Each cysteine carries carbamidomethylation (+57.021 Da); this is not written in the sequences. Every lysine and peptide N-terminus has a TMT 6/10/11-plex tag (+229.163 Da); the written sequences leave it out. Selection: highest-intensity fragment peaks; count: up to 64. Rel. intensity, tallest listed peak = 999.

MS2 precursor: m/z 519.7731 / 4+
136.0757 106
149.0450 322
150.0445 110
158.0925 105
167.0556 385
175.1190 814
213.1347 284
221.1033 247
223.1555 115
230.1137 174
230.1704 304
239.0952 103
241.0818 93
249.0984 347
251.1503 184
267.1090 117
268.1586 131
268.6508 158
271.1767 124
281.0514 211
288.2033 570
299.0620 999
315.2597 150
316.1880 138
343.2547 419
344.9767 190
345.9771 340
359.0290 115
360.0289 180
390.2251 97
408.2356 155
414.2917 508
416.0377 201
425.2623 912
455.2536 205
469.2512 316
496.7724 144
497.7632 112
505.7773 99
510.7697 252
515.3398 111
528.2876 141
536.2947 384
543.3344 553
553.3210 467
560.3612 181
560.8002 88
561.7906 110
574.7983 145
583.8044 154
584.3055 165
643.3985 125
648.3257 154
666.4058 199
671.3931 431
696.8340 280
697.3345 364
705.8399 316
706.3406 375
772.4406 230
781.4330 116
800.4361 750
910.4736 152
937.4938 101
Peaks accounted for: y(1)-NH3 = 158.0925, y(1) = 175.1190, y(3)++ = 213.1347, int. HL-CO = 223.1555, int. TQ = 230.1137, intact tag = 230.1704, int. EH-H2O = 249.0984, int. HL = 251.1503, int. EH = 267.1090, y(4)-NH3++ = 268.6508, y(2)-NH3 = 271.1767, y(2) = 288.2033, a(1) = 315.2597, b(1) = 343.2547, y(3)-NH3 = 408.2356, b(2) = 414.2917, y(3) = 425.2623, b(6)++ = 469.2512, b(7)-H2O++ = 510.7697, a(3) = 515.3398, y(4)-NH3 = 536.2947, b(3) = 543.3344, y(4) = 553.3210, b(8)-H2O++ = 574.7983, b(8)++ = 583.8044, b(8)++ isotope = 584.3055, a(4) = 643.3985, b(9)++ = 648.3257, y(5) = 666.4058, b(4) = 671.3931, b(10)-H2O++ = 696.8340, b(10)-H2O++ isotope = 697.3345, b(10)++ = 705.8399, b(10)++ isotope = 706.3406, a(5) = 772.4406, y(6) = 781.4330, b(5) = 800.4361, y(7) = 910.4736, b(6) = 937.4938
Top hit: IAEQEHTQEDLQHLR
Reliability: firm
Calculated monoisotopic mass: 2075.0599 Da; Precursor mass error: +1.6 ppm; Share of listed intensity explained: 70%; Bonds covered: 13 of 14; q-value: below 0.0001; From protein: Microtubule-actin cross-linking factor 1, isoforms 1/2/3/4 (Macf1, Q9QXZ0); Location: 1091-1105; Residues whose order the peaks leave open: T7-Q8

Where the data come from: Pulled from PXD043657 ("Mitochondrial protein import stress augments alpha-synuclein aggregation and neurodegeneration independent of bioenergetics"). Material from Mus musculus was analysed. Sample conditions: material: spinal cord, Triton X-100 insoluble fraction; extract: 0.5% Triton X-100 insoluble fraction. Enzyme used for proteolysis: trypsin. For these measurements the instrument was Orbitrap Fusion Lumos.